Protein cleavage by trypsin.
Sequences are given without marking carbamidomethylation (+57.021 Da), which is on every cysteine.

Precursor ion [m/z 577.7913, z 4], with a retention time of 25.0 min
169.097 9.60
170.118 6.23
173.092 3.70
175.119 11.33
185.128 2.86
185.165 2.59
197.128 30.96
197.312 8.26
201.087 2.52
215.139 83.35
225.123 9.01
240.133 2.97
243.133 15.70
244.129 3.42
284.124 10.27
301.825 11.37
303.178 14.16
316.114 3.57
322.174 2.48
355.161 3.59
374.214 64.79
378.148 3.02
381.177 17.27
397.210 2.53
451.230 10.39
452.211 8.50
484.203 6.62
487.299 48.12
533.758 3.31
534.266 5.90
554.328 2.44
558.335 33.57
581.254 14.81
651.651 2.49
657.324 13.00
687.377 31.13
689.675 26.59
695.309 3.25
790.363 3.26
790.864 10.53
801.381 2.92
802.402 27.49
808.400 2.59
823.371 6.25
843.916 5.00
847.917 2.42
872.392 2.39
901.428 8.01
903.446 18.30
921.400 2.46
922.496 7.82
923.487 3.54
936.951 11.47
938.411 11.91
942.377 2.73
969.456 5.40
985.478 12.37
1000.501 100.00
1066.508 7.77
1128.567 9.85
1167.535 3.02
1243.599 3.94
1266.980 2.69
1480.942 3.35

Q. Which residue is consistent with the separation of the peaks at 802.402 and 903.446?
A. The difference is 101.044, which corresponds to threonine (T), residue mass 101.048.

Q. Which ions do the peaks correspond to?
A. internal PA (169.097); internal AE-CO (173.092); y1 (175.119); internal AL (185.128); internal AE (201.087); a2 (215.139); b2-H2O (225.123); b2 (243.133); internal KD (244.129); internal PAD (284.124); y2 (303.178); internal DAE (316.114); b3-H2O (322.174); internal PADA (355.161); y3 (374.214); internal PPAD (381.177); internal PPADA (452.211); internal PADAE (484.203); y4 (487.299); y5 (558.335); internal PPADAE (581.254); y6 (687.377); y7 (802.402); b8 (823.371); y8 (903.446); y9 (1000.501)

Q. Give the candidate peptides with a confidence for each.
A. ELPPADAENKDKPTDEALAQR (confidence 99%)

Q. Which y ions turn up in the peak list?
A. y1, y2, y3, y4, y5, y6, y7, y8 and y9.

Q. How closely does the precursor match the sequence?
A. The theoretical m/z is 577.7908, which gives an error of +0.8 ppm.